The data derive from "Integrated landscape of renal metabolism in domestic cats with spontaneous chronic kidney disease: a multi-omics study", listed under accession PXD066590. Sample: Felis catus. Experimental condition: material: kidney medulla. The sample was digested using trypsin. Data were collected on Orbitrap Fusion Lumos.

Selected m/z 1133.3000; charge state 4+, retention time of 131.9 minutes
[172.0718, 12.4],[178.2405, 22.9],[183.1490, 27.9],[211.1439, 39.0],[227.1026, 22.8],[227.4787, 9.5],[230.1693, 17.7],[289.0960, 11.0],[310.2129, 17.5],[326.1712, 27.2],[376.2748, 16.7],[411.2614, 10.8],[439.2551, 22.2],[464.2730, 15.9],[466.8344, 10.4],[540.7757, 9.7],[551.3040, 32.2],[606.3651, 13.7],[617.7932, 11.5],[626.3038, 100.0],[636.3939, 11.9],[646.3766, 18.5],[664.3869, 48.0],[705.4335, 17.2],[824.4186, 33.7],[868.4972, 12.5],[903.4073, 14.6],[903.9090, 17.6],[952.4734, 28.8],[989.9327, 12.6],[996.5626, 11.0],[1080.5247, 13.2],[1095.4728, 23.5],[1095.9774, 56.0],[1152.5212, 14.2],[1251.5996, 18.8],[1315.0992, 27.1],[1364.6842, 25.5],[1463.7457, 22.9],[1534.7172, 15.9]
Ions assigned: 376.2748 = y1 +K[TMT6plex] | 606.3651 = y3 +TE | 705.4335 = y4 +V | 868.4972 = y5 +Y | 996.5626 = y6 +Q | 903.4073 = y12(2+) | 1095.4728 = y16(2+) | 464.2730 = b2 +[TMT6plex]-YA | 551.3040 = b3 +S | 664.3869 = b4 +I | 824.4186 = b5 +C[Carbamidomethyl] | 952.4734 = b6 +Q | 1080.5247 = b7 +Q | 1251.5996 = b9 +NG | 1364.6842 = b10 +L | 1463.7457 = b11 +V | 646.3766 = b4-H2O | 636.3939 = a4 | 172.0718 = internal-NG | 183.1490 = internal-PI-CO | 211.1439 = internal-PI | 227.1026 = internal-EP | 289.0960 = internal-C[Carbamidomethyl]Q | 310.2129 = internal-LVP | 326.1712 = internal-VEP | 439.2551 = internal-PIVE | 230.1693 = intact tag | 903.9090 = y12(2+)+i | 1095.9774 = y16(2+)+i
Match: [TMT6plex]-YASIC[Carbamidomethyl]QQNGLVPIVEPEVLPDGDHDMEHC[Carbamidomethyl]QYVTEK[TMT6plex] at M+1
Chance of being right: 80%
Neutral mass: 4529.171 Da (M+1 peak)